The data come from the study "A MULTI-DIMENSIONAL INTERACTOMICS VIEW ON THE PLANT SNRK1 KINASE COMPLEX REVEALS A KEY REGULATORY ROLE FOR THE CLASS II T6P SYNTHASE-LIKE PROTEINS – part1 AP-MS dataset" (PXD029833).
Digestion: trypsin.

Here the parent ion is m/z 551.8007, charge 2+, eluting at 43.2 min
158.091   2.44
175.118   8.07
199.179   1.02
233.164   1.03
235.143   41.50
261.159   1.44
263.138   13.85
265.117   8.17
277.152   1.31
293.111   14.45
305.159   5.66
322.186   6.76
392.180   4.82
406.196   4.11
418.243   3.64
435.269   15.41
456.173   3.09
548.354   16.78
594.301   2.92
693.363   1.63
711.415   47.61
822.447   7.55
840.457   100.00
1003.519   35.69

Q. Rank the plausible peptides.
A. VYEYILFR
Confidence in the match: 0.99
Close rivals: -

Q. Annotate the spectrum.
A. 158.091 [y1-NH3], 175.118 [y1], 233.164 [internal LF-CO], 235.143 [a2], 261.159 [internal LF], 263.138 [b2], 265.117 [internal YE-CO], 277.152 [internal YI], 293.111 [internal YE], 305.159 [y2-NH3], 322.186 [y2], 392.180 [b3], 406.196 [internal EYI], 418.243 [y3-NH3], 435.269 [y3], 456.173 [internal YEY], 548.354 [y4], 711.415 [y5], 822.447 [y6-H2O], 840.457 [y6], 1003.519 [y7]

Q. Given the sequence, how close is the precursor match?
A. The calculated m/z equals 551.8002; accordingly, the error equals +0.9 ppm.